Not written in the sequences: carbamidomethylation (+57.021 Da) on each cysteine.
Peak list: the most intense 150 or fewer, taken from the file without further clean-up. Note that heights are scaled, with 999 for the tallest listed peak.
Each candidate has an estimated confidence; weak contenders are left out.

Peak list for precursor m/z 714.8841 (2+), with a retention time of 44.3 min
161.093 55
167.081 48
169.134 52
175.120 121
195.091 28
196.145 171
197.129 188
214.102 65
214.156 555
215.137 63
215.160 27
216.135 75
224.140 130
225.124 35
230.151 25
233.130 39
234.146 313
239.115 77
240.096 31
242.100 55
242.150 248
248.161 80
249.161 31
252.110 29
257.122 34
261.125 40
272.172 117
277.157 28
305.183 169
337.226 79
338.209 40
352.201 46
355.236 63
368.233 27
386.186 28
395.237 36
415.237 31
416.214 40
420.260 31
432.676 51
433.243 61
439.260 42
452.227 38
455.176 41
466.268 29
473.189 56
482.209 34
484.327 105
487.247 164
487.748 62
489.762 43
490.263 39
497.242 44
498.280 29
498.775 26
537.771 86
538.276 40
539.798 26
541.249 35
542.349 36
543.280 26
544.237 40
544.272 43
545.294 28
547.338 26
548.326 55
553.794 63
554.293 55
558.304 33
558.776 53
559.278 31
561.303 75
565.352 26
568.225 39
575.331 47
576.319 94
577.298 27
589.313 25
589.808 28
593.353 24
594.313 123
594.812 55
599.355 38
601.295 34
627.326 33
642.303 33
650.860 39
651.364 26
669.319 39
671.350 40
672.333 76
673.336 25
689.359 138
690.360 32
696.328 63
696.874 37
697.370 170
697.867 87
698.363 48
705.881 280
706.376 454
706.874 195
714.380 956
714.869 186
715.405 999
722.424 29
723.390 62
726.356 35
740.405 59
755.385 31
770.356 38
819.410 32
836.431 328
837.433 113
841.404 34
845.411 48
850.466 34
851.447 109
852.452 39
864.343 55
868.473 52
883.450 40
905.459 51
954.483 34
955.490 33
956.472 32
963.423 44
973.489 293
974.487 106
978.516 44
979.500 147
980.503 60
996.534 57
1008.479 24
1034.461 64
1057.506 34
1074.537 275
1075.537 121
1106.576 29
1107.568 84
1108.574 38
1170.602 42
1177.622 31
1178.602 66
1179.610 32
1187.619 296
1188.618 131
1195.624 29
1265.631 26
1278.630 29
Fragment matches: y(2) = 234.146 | y(3) = 305.183 | y(4) = 433.243 | y(5) = 561.303 | y(6) = 689.359 | y(7) = 836.431 | y(8) = 973.489 | y(8)^2 = 487.247 | y(9) = 1074.537 | y(9)^2 = 537.771 | y(10) = 1187.619 | y(10)^2 = 594.313 | y(11)^2 = 650.860 | b(2) = 242.150 | b(3) = 355.236 | b(6) = 740.405 | b(7) = 868.473 | b(8) = 996.534 | b(8)^2 = 498.775 | b(10) = 1195.624 | y(2)-H2O = 216.135 | y(4)-H2O = 415.237 | y(4)-NH3 = 416.214 | y(5)-NH3 = 544.272 | y(6)-H2O = 671.350 | y(6)-NH3 = 672.333 | y(7)-NH3 = 819.410 | y(8)-NH3 = 956.472 | y(9)-NH3 = 1057.506 | y(10)-NH3 = 1170.602 | b(2)-H2O = 224.140 | b(2)-NH3 = 225.124 | b(3)-H2O = 337.226 | b(3)-NH3 = 338.209 | b(4)-NH3 = 439.260 | b(5)-H2O = 575.331 | b(5)-NH3 = 576.319 | b(6)-NH3 = 723.390 | b(7)-H2O = 850.466 | b(7)-NH3 = 851.447 | b(8)-H2O = 978.516 | b(8)-NH3 = 979.500 | b(8)-H2O^2 = 489.762 | b(9)-H2O = 1106.576 | b(9)-NH3 = 1107.568 | b(9)-H2O^2 = 553.794 | b(10)-H2O = 1177.622 | b(10)-NH3 = 1178.602 | b(10)-H2O^2 = 589.313 | b(10)-NH3^2 = 589.808 | b(11)-NH3 = 1265.631 | a(2) = 214.156 | precursor-H2O^2 = 705.881 | precursor-NH3^2 = 706.376 | internal-TH = 239.115 | internal-LTH = 352.201 | internal-THF = 386.186 | a(2)+i = 215.160 | y(8)^2+i = 487.748 | b(8)-H2O^2+i = 490.263 | y(9)^2+i = 538.276 | b(9)-H2O^2+i = 554.293 | y(10)^2+i = 594.812 | y(11)^2+i = 651.364 | y(6)-NH3+i = 673.336 | y(6)+i = 690.360 | precursor-NH3^2+i = 706.874 | y(7)+i = 837.433 | b(7)-NH3+i = 852.452 | y(8)+i = 974.487 | b(8)-NH3+i = 980.503 | y(9)+i = 1075.537 | b(9)-NH3+i = 1108.574 | b(10)-NH3+i = 1179.610 | y(10)+i = 1188.618
Top candidate: QILTHFQQQASK
Match confidence: secure
Modifications: none; Monoisotopic mass: 1427.7521 Da; Mass error: +1.1 ppm; Intensity explained: 56%; Bond coverage: 10 of 11; From protein: K Homology domain-containing protein (A0A8R2QUL6); Location: 137-148; Taxon: Bombyx mori

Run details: The sample was sourced from Bombyx mori. Peptides were produced with trypsin as the protease. The peptide ions were fragmented by HCD; the mass spectrometer was Orbitrap Exploris 480.